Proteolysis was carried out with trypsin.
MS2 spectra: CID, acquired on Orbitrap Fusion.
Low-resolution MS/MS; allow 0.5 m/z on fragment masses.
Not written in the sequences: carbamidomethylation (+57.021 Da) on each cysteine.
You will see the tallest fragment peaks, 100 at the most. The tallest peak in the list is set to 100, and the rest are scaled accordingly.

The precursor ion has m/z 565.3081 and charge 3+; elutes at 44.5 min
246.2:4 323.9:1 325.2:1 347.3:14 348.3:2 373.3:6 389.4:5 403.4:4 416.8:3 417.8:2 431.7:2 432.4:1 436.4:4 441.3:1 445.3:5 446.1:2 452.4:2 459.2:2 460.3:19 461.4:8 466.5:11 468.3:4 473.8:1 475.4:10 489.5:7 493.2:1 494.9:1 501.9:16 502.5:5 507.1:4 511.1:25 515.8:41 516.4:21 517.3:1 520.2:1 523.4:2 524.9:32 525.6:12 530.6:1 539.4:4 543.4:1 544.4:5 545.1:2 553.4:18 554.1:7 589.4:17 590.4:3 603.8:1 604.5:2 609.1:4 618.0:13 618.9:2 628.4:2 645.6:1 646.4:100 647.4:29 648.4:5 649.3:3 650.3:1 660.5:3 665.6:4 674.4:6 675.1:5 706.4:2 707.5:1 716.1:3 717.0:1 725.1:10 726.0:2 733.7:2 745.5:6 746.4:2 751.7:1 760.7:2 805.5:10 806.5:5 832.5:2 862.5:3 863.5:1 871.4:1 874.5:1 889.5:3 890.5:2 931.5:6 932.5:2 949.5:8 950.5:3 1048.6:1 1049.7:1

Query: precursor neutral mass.
The expression (m/z − 1.00728) × 3 evaluates to 1692.902 Da.

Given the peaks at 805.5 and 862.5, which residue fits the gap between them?
Peak-to-peak difference 57.0; matches glycine (G), residue mass 57.0.

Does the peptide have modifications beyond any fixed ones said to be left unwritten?
No, none.

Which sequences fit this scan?
  YSRIEGVGSVGEITAR - confident

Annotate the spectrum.
646.4 [y6+]; 515.8 [b10-H2O++]; 524.9 [b10++]; 647.4 [y6+ isotope]; 511.1 [y15+++]; 460.3 [y4+]; 553.4 [b11++]; 589.4 [y5+]; 347.3 [y3+]; 618.0 [b12++]; 466.5 [b9-H2O++]; 475.4 [b9++]; 805.5 [b7+]; 725.1 [b14++]; 461.4 [y4+ isotope]; 949.5 [b9+]; 674.4 [b13++]; 373.3 [y7++]; 745.5 [y7+]; 931.5 [b9-H2O+]; 445.3 [y9++]; 806.5 [b7+ isotope]; 246.2 [y2+]; 889.5 [y9+]; 590.4 [y5+ isotope]; 862.5 [b8+]; 950.5 [b9+ isotope]; 416.8 [y8++]; 706.4 [b6+]; 746.4 [y7+ isotope]; 832.5 [y8+]; 628.4 [y6-H2O+]; 890.5 [y9+ isotope]; 863.5 [b8+ isotope]; 707.5 [b6+ isotope]

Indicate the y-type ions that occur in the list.
y2, y3, y4, y5, y6, y7, y8, y9 and y15.